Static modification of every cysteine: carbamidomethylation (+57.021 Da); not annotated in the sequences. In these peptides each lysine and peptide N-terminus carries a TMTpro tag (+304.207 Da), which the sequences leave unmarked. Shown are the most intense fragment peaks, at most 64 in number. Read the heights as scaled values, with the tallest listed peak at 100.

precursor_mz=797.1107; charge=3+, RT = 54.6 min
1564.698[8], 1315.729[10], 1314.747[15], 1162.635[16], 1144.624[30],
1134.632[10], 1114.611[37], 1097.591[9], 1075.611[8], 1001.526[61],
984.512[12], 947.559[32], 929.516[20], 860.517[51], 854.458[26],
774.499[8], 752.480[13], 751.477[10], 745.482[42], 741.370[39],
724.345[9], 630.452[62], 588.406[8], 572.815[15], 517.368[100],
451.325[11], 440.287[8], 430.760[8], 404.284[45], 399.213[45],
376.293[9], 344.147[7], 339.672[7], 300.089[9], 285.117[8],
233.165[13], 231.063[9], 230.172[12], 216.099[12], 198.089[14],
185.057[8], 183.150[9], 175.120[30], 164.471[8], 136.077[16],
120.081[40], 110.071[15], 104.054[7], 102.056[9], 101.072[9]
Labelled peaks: {"101.072": "Imm-Q", "110.071": "Imm-H", "120.081": "Imm-F", "175.120": "y1", "198.089": "int SQ-H2O", "216.099": "int SQ", "231.063": "int DD", "344.147": "int IDD", "376.293": "a1", "399.213": "y3", "404.284": "b1", "517.368": "b2", "630.452": "b3", "724.345": "y6-NH3", "741.370": "y6", "745.482": "b4", "854.458": "y7", "860.517": "b5", "947.559": "b6", "984.512": "y17-H2O²⁺", "1001.526": "y8", "1075.611": "b7", "1097.591": "y9-NH3", "1114.611": "y9", "1144.624": "b8-H2O", "1162.635": "b8", "1314.747": "y11"}
Best hit: VLIDDSQSIIFINLDSHR
Confidence: secure
Not ruled out: -
Mods: only the fixed ones
Molecular formula: C100[13C]7H174N26[15N]2O33
Calculated mass: 2388.2974 Da
Explained intensity: 77%
Neutral mass: 2388.310 Da
Order not shown by the fragments: N13-D15, S16-H17

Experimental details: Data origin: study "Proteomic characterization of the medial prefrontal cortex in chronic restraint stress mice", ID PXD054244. In terms of species, the sample is from Mus musculus. The digesting enzyme was trypsin. The experiment used Orbitrap Fusion Lumos as its mass spectrometer.